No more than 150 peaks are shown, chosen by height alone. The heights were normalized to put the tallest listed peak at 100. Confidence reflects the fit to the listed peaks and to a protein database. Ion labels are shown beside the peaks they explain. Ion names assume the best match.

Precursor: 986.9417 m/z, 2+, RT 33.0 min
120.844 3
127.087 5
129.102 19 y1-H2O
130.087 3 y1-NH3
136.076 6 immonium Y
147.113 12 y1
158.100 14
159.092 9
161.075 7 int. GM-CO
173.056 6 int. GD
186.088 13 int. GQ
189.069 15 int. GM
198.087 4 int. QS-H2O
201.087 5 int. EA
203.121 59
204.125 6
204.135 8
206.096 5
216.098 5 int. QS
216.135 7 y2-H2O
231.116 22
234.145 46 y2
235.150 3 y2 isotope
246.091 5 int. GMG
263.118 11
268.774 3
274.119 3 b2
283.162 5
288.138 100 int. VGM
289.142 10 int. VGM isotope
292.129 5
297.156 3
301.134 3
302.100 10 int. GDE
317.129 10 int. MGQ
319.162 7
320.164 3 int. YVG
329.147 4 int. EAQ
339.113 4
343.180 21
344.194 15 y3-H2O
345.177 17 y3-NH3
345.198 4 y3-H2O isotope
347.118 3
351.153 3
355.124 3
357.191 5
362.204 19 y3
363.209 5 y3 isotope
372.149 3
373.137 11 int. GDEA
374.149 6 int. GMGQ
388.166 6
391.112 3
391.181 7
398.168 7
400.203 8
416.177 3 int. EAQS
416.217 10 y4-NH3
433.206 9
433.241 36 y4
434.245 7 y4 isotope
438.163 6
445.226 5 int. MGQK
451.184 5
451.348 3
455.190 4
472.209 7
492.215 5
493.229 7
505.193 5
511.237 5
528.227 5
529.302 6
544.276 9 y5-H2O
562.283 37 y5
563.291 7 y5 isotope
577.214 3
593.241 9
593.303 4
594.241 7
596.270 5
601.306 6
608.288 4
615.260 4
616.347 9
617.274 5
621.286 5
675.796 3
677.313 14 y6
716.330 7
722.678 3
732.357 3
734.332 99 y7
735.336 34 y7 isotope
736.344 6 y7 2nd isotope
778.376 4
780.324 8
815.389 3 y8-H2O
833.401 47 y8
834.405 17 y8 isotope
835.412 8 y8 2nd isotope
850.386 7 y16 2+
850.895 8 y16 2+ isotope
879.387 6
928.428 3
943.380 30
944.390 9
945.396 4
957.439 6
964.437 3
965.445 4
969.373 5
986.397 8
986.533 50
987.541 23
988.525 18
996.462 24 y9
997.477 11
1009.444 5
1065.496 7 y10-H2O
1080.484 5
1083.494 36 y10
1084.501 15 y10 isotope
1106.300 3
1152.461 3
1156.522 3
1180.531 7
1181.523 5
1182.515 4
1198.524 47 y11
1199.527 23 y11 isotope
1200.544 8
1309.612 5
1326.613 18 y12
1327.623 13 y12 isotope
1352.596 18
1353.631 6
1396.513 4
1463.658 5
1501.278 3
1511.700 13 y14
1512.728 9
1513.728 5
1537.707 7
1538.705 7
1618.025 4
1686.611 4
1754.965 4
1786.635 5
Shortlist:
1) [Carbamyl]-MVGMGQKDSYVGDEAQSK (fairly confident, 95%)
Mods: carbamylation on the N-terminus
Chemical formula: C80H129N23O31S2
Calculated monoisotopic mass: 1971.8666 Da
Precursor error: +1.1 ppm
Matched intensity: 57%
Backbone bonds with an ion: 14 of 17
Precursor neutral mass: 1971.869 Da
Residues whose order the peaks leave open: M1-V2, G3-M4, G5-Q6

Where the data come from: The origin of the sample is Homo sapiens. Sample details: clinical group: histologically normal; time: adult; material: monocytes; extract: basic reversed-phase peptide fractionation; method: basic reversed-phase fractionation, LTQ Orbitrap Elite; fraction: 21. Ion dissociation was performed by HCD.